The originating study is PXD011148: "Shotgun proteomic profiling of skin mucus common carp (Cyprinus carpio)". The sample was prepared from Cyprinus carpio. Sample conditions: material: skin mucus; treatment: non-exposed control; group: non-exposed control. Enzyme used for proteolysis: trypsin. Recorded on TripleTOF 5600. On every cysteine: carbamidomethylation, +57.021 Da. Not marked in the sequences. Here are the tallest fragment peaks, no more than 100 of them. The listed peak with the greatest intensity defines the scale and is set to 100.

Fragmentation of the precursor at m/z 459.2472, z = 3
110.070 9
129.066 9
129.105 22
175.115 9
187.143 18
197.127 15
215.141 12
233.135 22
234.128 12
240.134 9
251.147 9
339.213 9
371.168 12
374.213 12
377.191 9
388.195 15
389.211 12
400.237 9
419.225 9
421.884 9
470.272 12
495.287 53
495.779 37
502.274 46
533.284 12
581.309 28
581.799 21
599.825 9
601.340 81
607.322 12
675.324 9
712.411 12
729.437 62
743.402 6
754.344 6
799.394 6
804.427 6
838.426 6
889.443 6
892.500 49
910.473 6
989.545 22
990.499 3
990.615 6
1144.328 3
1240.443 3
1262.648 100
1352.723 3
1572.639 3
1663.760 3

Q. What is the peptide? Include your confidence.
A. ITGDPYKVQQAR
Match probability: 0.99

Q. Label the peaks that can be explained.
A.
m/z 374.21: y3
m/z 502.27: y4
m/z 601.34: y5
m/z 729.44: y6
m/z 892.50: y7
m/z 989.55: y8
m/z 495.29: y8 2+
m/z 581.31: y10 2+
m/z 1262.65: y11
m/z 215.14: b2
m/z 712.41: y6-NH3
m/z 197.13: b2-H2O
m/z 187.14: a2

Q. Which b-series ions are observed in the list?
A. b2.

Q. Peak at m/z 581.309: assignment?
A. mz=581.309; ion=y10 2+; description=the last 10 residues (GDPYKVQQAR), charge 2+

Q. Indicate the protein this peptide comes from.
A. Far upstream element-binding protein 3 (fubp3, A0A9Q9W9Q6), residues 235 to 246 (not unique: other genes encoding it, 31).

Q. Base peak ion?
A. m/z 1262.648: y11, the last 11 residues (TGDPYKVQQAR), charge 1+.